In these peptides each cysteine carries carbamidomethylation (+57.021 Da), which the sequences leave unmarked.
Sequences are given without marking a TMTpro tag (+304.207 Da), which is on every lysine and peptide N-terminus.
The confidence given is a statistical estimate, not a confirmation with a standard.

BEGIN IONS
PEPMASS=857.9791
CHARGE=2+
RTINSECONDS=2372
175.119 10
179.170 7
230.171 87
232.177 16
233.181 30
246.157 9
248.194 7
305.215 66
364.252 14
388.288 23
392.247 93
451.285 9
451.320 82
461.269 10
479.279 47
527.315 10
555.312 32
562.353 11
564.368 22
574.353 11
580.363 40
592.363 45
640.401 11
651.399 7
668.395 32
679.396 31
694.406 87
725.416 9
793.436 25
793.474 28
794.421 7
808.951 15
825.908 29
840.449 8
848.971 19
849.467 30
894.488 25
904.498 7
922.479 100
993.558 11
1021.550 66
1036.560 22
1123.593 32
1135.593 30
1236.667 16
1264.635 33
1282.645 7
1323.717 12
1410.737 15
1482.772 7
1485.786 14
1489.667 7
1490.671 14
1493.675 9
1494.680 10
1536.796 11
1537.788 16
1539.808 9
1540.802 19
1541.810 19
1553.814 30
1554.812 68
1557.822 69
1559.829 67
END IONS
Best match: SSLSNEVNEK
Estimated probability: 99%
Other contenders: n/a
PTMs: only the fixed ones; Monoisotopic mass: 1713.9394 Da; Precursor mass error: +2.5 ppm; Matched intensity: 59%; Backbone bonds with an ion: 9 of 9; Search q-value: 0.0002; Taxon: Homo sapiens; Observed mass: 1713.944 Da; Order not shown by the fragments: none
Assignments: 922.479 b(6), 392.247 b(1), 694.406 y(3), 451.320 y(1), 305.215 intact tag, 1021.550 b(7), 479.279 b(2), 592.363 b(3), 580.363 y(2), 1264.635 b(9), 1123.593 y(7), 679.396 b(4), 1135.593 b(8), 849.467 parent-NH3++, 793.474 y(4), 793.436 b(5), 894.488 a(6), 564.368 a(3), 1036.560 y(6), 848.971 parent-H2O++, 1236.667 y(8), 364.252 a(1), 1323.717 y(9), 574.353 b(3)-H2O, 562.353 y(2)-H2O, 993.558 a(7), 461.269 b(2)-H2O, 451.285 a(2), 651.399 a(4), 904.498 y(5)-H2O

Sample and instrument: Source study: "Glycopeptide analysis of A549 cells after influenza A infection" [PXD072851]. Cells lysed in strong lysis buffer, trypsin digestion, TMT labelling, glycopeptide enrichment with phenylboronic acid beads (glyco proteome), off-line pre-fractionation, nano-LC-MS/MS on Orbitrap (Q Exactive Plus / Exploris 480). Conditions of this sample: organism: Homo sapiens; influenza A virus; strain: A549; material: cells; fraction: F13. The proteins had been digested by trypsin. The experiment used HCD for fragmentation.